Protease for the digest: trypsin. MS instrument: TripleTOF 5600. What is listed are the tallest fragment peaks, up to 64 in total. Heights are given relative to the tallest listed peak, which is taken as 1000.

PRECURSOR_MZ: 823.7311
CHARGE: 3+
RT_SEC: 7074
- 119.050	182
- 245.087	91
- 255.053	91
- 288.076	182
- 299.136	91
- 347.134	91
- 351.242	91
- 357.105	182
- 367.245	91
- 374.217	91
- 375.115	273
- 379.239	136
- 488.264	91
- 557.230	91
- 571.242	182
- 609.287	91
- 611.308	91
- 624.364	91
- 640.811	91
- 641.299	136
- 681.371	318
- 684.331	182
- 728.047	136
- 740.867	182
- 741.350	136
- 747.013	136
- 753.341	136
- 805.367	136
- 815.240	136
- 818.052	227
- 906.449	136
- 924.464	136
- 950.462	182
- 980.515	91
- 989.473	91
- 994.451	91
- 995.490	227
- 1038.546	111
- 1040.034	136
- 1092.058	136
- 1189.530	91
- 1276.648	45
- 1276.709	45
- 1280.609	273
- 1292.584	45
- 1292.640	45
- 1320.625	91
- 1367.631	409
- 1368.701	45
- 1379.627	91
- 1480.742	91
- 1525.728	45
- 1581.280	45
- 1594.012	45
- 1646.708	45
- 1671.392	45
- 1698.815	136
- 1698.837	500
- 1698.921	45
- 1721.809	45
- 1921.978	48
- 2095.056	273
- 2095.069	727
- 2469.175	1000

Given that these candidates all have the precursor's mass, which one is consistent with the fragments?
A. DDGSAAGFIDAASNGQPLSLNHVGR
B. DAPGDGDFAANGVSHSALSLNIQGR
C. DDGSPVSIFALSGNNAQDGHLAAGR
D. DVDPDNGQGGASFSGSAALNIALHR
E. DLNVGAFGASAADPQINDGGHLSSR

Which one? C, DDGSPVSIFALSGNNAQDGHLAAGR. The b and y ion matches total 2 for A, 0 for B, 17 for C, 0 for D and 4 for E.

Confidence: 0.99
Interpreted peaks:
- 357.105: b4-H2O
- 374.217: y4
- 375.115: b4
- 571.242: b6
- 624.364: y6
- 640.811: y13++
- 681.371: y7
- 684.331: y14++
- 740.867: y15++
- 753.341: b8-H2O
- 818.052: precursor-NH3+++
- 906.449: y18++
- 924.464: y9
- 989.473: b10
- 995.490: y10
- 1280.609: y13
- 1367.631: y14
- 1480.742: y15
- 1698.837: y17
- 2095.069: y21
- 2469.175: precursor